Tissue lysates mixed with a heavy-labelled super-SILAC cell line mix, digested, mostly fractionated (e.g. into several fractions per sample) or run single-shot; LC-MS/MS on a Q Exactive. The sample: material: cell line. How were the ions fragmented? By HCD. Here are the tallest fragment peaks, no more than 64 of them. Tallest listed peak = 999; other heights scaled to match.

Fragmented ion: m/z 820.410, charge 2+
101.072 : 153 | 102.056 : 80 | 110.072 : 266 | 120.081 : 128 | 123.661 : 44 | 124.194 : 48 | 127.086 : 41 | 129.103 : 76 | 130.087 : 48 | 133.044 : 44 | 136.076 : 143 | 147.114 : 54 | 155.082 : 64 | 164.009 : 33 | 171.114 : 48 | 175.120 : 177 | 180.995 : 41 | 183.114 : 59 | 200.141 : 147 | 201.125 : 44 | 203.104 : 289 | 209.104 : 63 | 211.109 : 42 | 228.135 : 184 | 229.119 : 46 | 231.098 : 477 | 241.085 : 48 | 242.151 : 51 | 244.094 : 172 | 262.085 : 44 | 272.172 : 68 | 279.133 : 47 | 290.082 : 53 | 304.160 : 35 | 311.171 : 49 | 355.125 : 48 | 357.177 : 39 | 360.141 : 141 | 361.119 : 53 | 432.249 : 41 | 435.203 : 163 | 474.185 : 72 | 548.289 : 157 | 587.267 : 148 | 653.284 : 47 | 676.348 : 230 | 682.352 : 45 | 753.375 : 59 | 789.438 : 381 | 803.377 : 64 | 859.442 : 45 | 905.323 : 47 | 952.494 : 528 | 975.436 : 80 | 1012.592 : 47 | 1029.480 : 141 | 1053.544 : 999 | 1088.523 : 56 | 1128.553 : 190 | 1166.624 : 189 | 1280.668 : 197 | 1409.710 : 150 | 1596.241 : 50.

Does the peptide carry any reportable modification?
Modifications to report: none.

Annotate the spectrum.
175.120 is y1, 304.160 is y2, 435.203 is y3, 548.289 is y4, 676.348 is y5, 789.438 is y6, 952.494 is y7, 1053.544 is y8, 1166.624 is y9, 1280.668 is y10, 1409.710 is y11, 231.098 is b2, 360.141 is b3, 474.185 is b4, 587.267 is b5, 203.104 is a2, 200.141 is int(NL-CO), 228.135 is int(NL), 242.151 is int(LQ), 244.094 is int(EN), 357.177 is int(ENL), 101.072 is imm. Q, 102.056 is imm. E, 136.076 is imm. Y

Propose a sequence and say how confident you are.
TEENLTYLQLMER
Match confidence: 0.99

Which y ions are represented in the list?
y1, y2, y3, y4, y5, y6, y7, y8, y9, y10 and y11.